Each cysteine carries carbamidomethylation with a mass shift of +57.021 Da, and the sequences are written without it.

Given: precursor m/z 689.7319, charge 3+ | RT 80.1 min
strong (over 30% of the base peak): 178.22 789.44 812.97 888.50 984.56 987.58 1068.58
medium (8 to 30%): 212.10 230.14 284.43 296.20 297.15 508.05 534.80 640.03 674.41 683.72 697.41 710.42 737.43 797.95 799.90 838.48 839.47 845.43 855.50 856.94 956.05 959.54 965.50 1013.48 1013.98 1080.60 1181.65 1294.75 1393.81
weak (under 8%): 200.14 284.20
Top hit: VGSAKPGLQK[GG]VVDVLDSIK
Est. probability: 99%
Competing matches: none close
Formula: C91H159N25O29
Precursor error: +0.2 ppm
Share of listed intensity explained: 46%
Backbone bonds with an ion: 9 of 18
From protein: Carbonic anhydrase 2 (CA2, P00918)
Observed mass: 2066.174 Da
Fragment annotation:
| m/z | ion |
|---|---|
| 888.50 | y8 |
| 984.56 | y18++ |
| 812.97 | y14++ |
| 789.44 | y7 |
| 987.58 | y9 |
| 956.05 | y17++ |
| 737.43 | int(PGLQK[GG]V) |
| 674.41 | y6 |
| 1080.60 | b10 |
| 297.15 | b4-H2O |
| 838.48 | b9 |
| 683.72 | precursor-H2O+++ |
| 697.41 | b13++ |
| 710.42 | b8 |
| 200.14 | int(AK) |

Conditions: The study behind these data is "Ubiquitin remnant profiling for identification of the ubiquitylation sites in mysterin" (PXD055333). Derived from Homo sapiens. Conditions of this sample: strain: HEK293T; material: cells; genotype: mysterin RZ finger mutant (H4509A) overexpression; extract: K-ε-GG ubiquitin remnant peptide enrichment. The protease here was trypsin. Data were collected with HCD fragmentation on Orbitrap Fusion Lumos.